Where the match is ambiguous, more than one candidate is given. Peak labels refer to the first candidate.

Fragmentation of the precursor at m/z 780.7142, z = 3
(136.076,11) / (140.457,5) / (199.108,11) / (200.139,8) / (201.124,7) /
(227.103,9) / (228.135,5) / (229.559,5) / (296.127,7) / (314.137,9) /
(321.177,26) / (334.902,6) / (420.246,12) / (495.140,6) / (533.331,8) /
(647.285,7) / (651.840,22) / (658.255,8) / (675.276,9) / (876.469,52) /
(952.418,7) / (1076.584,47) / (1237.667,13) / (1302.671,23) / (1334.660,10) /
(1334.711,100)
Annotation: {"y3": 321.177, "y4": 420.246, "y5": 533.331, "y8": 876.469, "y10": 1076.584, "y12": 1302.671, "y12^2+": 651.840, "b6": 675.276, "b6-17": 658.255, "a6": 647.285, "internal PE-28": 199.108, "internal LS": 201.124, "internal PE": 227.103, "internal SPE": 314.137, "Y immonium": 136.076}
Candidate: TDGC(+57.02)QIYLSPESLDVEIVSSK
Chance of being right: 90%
Runners-up: none in contention
Chemical formula: C100H162N24O38S
Monoisotopic mass: 2339.1203 Da
Precursor error: +0.2 ppm
Matched intensity: 60%
Bonds covered: 7 of 20
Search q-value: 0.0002
Precursor neutral mass: 2339.121 Da
Residues whose order the peaks leave open: T1-I6, Y7-S9, P10-E11, S12-L13, D14-E16, S19-K21

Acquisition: Species listed for the study: Spodoptera frugiperda and Trichoplusia ni. Experimental condition: strain: High Five; material: cells; extract: tryptic peptides, high pH reversed-phase prefractionated; method: MaxQuant Andromeda peak list, HCD FTMS. Proteins were digested with trypsin. These are deconvoluted peaks, so an ion of higher charge, the precursor included, can appear at its 1+ m/z.